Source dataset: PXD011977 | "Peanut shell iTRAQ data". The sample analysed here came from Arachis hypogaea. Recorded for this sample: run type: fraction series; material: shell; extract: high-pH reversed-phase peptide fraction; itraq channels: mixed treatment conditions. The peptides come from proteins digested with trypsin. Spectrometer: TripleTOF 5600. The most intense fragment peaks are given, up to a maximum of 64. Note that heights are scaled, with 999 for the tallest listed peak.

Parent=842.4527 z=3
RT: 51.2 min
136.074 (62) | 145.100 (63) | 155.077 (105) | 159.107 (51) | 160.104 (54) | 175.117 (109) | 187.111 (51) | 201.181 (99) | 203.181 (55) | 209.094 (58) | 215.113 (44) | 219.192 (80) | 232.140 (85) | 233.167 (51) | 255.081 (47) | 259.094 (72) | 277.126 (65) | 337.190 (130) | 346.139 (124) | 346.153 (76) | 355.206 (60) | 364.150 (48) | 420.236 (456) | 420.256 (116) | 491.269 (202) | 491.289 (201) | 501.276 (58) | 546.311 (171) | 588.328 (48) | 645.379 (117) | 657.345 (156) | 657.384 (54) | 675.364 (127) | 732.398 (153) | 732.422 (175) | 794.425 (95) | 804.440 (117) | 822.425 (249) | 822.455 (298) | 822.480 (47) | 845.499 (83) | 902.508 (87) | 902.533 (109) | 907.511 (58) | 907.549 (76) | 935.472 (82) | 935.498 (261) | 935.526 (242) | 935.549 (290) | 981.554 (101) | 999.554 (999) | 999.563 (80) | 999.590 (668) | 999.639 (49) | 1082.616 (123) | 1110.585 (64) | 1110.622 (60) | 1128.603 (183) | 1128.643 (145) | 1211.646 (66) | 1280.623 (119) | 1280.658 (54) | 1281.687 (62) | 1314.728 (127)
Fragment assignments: [(175.117, "y1 +R"), (232.140, "y2 +G"), (645.379, "y6"), (732.398, "y7 +S"), (845.499, "y8 +L"), (902.508, "y9 +G"), (999.563, "y10 +P"), (1128.603, "y11 +E"), (420.236, "b1 +[iTRAQ8plex]-D"), (491.269, "b2 +A"), (588.328, "b3 +P"), (675.364, "b4 +S"), (822.425, "b5 +F"), (935.526, "b6 +L"), (1211.646, "b8 +FE"), (215.113, "y2-NH3"), (981.554, "y10-H2O"), (1110.585, "y11-H2O"), (657.345, "b4-H2O"), (1280.658, "b9-H2O"), (346.139, "internal FES-H2O"), (364.150, "internal FES")]
Candidates, best first:
1) [iTRAQ8plex]-DAPSFLFESVEPGLSVSNIGR 0.99
Chemical formula: C106[13C]7H177N28[15N]O36; Theoretical neutral mass: 2524.3116 Da; Error: +9.8 ppm; Bond coverage: 15 of 20; Neutral mass: 2524.336 Da